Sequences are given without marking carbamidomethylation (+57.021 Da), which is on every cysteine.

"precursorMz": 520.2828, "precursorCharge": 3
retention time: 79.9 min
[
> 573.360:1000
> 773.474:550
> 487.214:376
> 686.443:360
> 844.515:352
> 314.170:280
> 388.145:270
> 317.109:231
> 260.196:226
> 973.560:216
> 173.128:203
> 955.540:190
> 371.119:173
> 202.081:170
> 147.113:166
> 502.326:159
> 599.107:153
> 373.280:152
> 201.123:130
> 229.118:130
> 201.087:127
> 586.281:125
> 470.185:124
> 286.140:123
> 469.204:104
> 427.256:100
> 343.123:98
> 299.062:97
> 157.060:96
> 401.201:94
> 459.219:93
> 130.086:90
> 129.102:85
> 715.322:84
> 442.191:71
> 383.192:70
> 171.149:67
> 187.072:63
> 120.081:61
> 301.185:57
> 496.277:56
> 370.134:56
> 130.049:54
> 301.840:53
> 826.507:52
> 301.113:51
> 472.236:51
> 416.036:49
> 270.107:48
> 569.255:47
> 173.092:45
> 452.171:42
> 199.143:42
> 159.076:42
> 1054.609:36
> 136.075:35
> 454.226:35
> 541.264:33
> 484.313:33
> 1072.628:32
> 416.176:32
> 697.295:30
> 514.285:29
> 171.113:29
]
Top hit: SNDAVVEASIAEILK (0.99)
Modified residues: none
Formula: C67H115N17O25
Calculated mass: 1557.8250 Da
Mass error: +1.0 ppm
Bonds covered: 13 of 14
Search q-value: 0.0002
Observed mass: 1557.827 Da
Order not shown by the fragments: S1-N2
Assignments:
y1-H2O	129.102
y1-NH3	130.086
y1	147.113
int. AS	159.076
int. AV	171.113
int. VV-CO	171.149
int. EA-CO	173.092
int. SI-CO	173.128
int. DA	187.072
int. VV	199.143
int. EA	201.087
int. SI	201.123
b2	202.081
int. VE	229.118
y2	260.196
int. DAV	286.140
int. NDA	301.113
int. IAE	314.170
b3	317.109
b4-H2O	370.134
b4-NH3	371.119
y3	373.280
b4	388.145
int. EASI	401.201
int. IAEI	427.256
a5	459.219
b5-H2O	469.204
b5-NH3	470.185
y4-H2O	484.313
b5	487.214
y4	502.326
parent-H2O+++	514.285
b6-NH3	569.255
y5	573.360
b6	586.281
y6	686.443
b7	715.322
y7	773.474
y8-H2O	826.507
y8	844.515
y9-H2O	955.540
y9	973.560
y10-H2O	1054.609
y10	1072.628

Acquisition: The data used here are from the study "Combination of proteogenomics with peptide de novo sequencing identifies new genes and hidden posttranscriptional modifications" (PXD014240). Derived from Sordaria macrospora. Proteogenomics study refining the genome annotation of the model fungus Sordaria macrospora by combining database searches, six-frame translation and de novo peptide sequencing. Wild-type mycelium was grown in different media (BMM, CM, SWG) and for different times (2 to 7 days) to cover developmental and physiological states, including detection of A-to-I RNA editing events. Sample conditions: strain: R19027 (wild type); genotype: wild type; genome: PRJNA391581; material: mycelium; time: 7 days; medium: BMM liquid medium; method: trypsin digestion, pH 8. Peptides were produced with trypsin as the protease.